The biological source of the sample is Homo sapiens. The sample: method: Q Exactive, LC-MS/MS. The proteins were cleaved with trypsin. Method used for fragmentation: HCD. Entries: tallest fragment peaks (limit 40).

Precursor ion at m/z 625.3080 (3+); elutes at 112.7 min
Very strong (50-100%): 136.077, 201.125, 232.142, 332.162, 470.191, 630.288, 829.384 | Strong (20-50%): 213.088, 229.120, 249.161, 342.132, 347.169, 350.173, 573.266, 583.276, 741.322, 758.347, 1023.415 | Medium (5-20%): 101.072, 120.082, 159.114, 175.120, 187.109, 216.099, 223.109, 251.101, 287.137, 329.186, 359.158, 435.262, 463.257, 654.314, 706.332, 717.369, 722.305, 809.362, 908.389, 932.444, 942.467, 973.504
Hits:
1. VSYIPDEQIAQGPEN(deam)GR | 99%
Formula: C80H124N22O30
Monoisotopic mass: 1872.8854 Da
Explained intensity: 76%
Protein match: Insulin-like growth factor 2 mRNA-binding protein 1 (IGF2BP1, Q9NZI8)
Position in protein: 151-167
Taxon: Homo sapiens
Marked peaks: Q immonium 101.072; Y immonium 136.077; a2 159.114; y1 175.120; b2 187.109; int. PD 213.088; y2 232.142; y5^2 287.137; b3-H2O 332.162; int. PDE 342.132; y3 347.169; b3 350.173; a4 435.262; b4 463.257; int. PDEQ 470.191; y5 573.266; int. PDEQI 583.276; y6 630.288; int. PDEQIA 654.314; y13^2 706.332; y7-NH3 741.322; y7 758.347; y8 829.384; b8 932.444; y9 942.467